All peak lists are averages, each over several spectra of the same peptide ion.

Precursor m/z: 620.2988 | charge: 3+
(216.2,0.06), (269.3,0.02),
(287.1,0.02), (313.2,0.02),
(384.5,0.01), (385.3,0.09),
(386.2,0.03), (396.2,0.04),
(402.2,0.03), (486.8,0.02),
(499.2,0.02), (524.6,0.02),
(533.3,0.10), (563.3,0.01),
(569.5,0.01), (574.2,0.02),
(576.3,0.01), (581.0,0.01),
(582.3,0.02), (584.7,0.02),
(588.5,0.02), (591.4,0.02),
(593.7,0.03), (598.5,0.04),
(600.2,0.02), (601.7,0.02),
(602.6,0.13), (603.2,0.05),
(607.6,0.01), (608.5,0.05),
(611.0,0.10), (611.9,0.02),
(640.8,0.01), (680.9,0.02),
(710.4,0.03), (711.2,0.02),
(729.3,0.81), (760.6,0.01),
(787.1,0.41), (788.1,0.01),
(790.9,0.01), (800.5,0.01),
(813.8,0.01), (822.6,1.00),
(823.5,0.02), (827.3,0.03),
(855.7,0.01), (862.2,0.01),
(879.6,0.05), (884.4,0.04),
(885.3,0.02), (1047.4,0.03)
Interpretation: TNADPVDVYSSPSHELK
Assignment confidence: 0.99
PTMs: none | Calculated monoisotopic mass: 1857.8745 Da | Intensity explained: 72% | Cleavages seen: 7 of 16 | Protein: Chromosome transmission fidelity protein 8 (ctf8, Q65ZA6) | Location: 74-90 | Species: Schizosaccharomyces pombe | Residues the ladder does not order: P5-V8, P12-K17
Matched peaks:
216.2: b2
287.1: b3
385.3: b4-NH3
386.2: b4-NH3+i
402.2: b4
486.8: y13^3
524.6: y9^2
710.4: y6
729.3: y13^2
787.1: y14^2
822.6: y15^2
879.6: y16^2
884.4: y8
885.3: y8+i
1047.4: y9

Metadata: Sample organism: Schizosaccharomyces pombe. Fragmentation mode: CID. Fragment m/z values are accurate only to about 0.5.